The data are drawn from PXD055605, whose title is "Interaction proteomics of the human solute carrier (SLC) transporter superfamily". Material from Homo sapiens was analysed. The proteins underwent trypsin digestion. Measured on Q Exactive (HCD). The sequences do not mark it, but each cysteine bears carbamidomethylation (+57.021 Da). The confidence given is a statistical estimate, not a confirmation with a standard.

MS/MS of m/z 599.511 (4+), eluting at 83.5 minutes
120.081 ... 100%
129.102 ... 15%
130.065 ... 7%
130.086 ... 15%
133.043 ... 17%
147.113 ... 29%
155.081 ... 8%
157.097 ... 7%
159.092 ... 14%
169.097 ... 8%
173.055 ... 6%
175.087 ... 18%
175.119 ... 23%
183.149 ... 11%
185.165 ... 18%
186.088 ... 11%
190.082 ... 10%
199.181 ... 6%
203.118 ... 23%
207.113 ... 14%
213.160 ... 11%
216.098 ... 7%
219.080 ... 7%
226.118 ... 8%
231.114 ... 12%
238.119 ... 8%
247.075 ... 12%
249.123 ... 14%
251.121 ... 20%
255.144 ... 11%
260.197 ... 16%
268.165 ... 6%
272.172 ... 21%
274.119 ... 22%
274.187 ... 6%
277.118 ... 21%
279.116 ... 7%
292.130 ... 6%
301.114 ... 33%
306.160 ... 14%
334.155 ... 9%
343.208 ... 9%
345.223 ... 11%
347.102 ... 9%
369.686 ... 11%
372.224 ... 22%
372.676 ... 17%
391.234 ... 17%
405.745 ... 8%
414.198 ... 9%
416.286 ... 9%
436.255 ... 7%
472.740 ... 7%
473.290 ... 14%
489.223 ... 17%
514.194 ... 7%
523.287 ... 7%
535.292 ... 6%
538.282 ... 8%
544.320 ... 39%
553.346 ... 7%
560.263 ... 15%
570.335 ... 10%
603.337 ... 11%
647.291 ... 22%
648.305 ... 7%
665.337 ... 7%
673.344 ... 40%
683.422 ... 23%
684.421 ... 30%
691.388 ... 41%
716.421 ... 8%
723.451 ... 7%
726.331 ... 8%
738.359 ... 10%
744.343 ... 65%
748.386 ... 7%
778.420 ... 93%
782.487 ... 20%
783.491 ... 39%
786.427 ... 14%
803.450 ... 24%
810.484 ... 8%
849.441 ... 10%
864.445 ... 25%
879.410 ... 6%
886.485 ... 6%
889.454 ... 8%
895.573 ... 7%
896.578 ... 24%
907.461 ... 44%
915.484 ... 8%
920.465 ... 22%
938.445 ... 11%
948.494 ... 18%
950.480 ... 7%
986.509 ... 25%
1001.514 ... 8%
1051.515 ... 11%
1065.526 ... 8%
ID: SSFCGEMPASPLGPACPSAGCPR as its M+2 isotope
Confidence in the match: good
Mods: only the fixed ones; Theoretical neutral mass: 2392.0068 Da; Share of listed intensity explained: 19%; Protein match: Solute carrier family 15 member 3 (SLC15A3, Q8IY34); Protein positions: 128-150; Protein's organism: Homo sapiens; Measured neutral mass: 2394.015 Da (M+2 peak); Order not shown by the fragments: S1-C16, G20-C21
Peaks accounted for: y1 +R at 175.119; y2 +P at 272.172; y4 +GC at 489.223; y5 +A at 560.263; y6 +S at 647.291; y7 +P at 744.343; y7^2 at 372.676; y2-NH3 at 255.144; y7-H2O at 726.331; imm(F) at 120.081; imm(C(cam)) at 133.043